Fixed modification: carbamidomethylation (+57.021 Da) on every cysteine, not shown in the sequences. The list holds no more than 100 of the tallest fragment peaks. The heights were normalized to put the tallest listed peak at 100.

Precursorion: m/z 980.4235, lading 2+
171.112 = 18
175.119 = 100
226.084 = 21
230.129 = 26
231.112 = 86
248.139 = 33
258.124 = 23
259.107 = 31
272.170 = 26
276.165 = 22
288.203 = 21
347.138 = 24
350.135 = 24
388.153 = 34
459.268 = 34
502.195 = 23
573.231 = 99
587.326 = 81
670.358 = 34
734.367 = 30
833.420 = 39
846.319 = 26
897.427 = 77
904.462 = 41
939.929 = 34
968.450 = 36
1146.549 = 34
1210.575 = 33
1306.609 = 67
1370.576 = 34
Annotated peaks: y1 (175.119), b5-NH3 (573.231), y5 (587.326), y7 (897.427), y8-CH4SO (904.462), y8 (968.450), y11 (1370.576), y4 (459.268), b3-NH3 (388.153), y6-CH4SO (670.358), a2 (248.139), y10 (1210.575), b2-NH3 (259.107), y6 (734.367), b7-H2O (846.319), b4-NH3 (502.195), b2-H2O (258.124), y2 (288.203)
Best hit: QFENACNQAYM[Oxidation]QGNIR [99%]
Elemental formula: C80H122N26O28S2
Monoisotopic mass: 1958.8363 Da
Error: -2.0 ppm
Backbone bonds with an ion: 9 of 15
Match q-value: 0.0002
Organism: Phaeocystis antarctica
Neutral mass: 1958.832 Da
Order taken from the database: Q1-A5, N7-Q8, G13-N14

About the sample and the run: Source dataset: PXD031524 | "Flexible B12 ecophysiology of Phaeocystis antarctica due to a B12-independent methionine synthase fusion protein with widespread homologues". Taxonomy: Phaeocystis antarctica. The protein sample was treated with trypsin for digestion. Note that the instrument was Q Exactive.